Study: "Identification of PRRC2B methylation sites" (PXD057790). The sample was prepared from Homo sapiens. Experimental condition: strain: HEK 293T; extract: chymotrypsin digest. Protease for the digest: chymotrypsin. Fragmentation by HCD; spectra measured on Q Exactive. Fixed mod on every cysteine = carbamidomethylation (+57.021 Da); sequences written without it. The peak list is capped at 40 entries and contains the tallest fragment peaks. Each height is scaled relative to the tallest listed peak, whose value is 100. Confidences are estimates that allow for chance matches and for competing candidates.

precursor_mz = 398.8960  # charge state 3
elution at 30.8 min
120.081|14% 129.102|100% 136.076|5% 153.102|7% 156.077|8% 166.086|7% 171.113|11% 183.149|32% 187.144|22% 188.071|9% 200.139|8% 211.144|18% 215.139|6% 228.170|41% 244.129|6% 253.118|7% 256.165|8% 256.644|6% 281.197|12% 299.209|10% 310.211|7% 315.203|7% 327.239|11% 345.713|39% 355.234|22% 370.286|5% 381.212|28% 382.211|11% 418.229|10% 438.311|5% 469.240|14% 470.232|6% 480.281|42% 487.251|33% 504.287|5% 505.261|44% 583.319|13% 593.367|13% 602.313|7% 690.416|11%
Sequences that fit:
#1 KTSTSPIVKSF (very strong)
Modified residues: none
Monoisotopic mass: 1193.6656 Da
Precursor error: +0.5 ppm
Bonds covered: 7 of 10
Observed mass: 1193.666 Da
Order not shown by the fragments: K1-T4
Matched peaks: [(120.081, "immonium F"), (166.086, "y1"), (244.129, "b5-H2O++"), (253.118, "y2"), (310.211, "int PIV"), (315.203, "int VKS"), (345.713, "y6++"), (381.212, "y3"), (418.229, "b4"), (438.311, "int PIVK"), (480.281, "y4"), (487.251, "b5-H2O"), (505.261, "b5"), (593.367, "y5"), (602.313, "b6"), (690.416, "y6")]